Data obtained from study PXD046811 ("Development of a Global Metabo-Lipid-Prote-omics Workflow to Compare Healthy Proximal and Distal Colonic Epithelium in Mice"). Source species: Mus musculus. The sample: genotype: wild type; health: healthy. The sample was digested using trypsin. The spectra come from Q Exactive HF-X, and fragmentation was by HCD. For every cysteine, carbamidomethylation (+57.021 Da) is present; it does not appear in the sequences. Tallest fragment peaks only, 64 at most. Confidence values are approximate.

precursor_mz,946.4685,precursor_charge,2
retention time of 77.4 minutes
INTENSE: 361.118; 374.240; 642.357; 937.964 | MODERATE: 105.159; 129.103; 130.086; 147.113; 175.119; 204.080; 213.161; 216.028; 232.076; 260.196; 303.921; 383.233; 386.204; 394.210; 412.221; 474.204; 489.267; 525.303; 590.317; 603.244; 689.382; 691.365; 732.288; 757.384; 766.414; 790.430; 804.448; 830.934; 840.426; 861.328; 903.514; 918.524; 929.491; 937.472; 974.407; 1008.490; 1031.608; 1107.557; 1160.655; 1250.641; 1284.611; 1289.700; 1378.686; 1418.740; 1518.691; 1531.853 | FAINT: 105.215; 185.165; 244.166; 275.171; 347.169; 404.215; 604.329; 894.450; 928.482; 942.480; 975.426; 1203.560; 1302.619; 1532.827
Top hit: CAELEEELKTVTN[+0.9840]NLK (98%)
Modified residues: deamidation on N13; Precursor error: -1.1 ppm; Matched intensity: 63%; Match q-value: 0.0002; Protein: Tropomyosin alpha-1 chain (Tpm1, P58771); Position in protein: 190-205; Species: Mus musculus; Residues whose order the peaks leave open: C1-A2
Fragment ions: y1-H2O = 129.103, y1-NH3 = 130.086, y1 = 147.113, a2 = 204.080, b2 = 232.076, y2 = 260.196, b3 = 361.118, y3 = 374.240, b4 = 474.204, y4 = 489.267, y5 = 590.317, b5 = 603.244, y6 = 689.382, b6 = 732.288, y13 2+ = 766.414, y7 = 790.430, y14 2+ = 830.934, b7 = 861.328, y8 = 918.524, precursor-H2O 2+ = 937.472, precursor-NH3 2+ = 937.964, b8 = 974.407, y9 = 1031.608, y10 = 1160.655, b10 = 1203.560, b11-H2O = 1284.611, y11 = 1289.700, b11 = 1302.619, y12 = 1418.740, b13 = 1518.691